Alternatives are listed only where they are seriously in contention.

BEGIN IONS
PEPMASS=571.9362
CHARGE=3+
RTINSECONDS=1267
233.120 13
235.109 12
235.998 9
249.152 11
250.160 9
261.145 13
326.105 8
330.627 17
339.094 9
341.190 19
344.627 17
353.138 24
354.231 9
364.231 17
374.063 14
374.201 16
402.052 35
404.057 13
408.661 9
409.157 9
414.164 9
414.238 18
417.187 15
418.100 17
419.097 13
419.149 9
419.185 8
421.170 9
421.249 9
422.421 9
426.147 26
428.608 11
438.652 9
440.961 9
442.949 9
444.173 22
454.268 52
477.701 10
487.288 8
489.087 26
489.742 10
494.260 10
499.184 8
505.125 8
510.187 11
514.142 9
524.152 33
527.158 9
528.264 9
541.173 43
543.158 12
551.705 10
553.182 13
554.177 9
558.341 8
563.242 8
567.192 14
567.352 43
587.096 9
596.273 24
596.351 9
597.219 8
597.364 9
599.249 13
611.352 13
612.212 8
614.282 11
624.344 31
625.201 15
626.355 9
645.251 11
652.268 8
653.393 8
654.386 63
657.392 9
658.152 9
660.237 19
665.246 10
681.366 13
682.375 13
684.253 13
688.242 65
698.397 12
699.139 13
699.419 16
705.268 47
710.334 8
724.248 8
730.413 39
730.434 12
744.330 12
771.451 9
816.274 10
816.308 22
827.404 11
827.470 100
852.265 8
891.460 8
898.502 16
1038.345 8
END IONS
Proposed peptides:
- C(+57.02)QHDFQAPYLLHGK [0.99]
Chemical formula: C77H112N22O21S
Mass error: -13.1 ppm
Explained intensity: 37%
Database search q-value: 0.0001
Order not fixed by the main ion series: C1-H3, H12-K14
Ions assigned: 341.19 y3, 344.63 b5(2+), 364.23 internal LLH, 374.20 internal PYL, 408.66 b6(2+), 414.24 y7(2+), 421.25 internal LLHG, 426.15 b3, 444.17 b7(2+), 454.27 y4, 487.29 internal PYLL, 524.15 b4-17, 541.17 b4, 567.35 y5, 624.34 internal PYLLH, 681.37 internal PYLLHG, 688.24 b5, 730.43 y6, 816.31 b6, 827.47 y7, 898.50 y8

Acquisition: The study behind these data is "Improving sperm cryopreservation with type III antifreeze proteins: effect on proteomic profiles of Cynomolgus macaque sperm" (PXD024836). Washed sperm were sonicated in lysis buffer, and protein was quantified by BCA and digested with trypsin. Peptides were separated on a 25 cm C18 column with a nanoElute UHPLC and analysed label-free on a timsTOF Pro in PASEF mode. Experimental condition: organism: Macaca fascicularis; material: sperm. Protease: trypsin. Spectrometer: timsTOF Pro.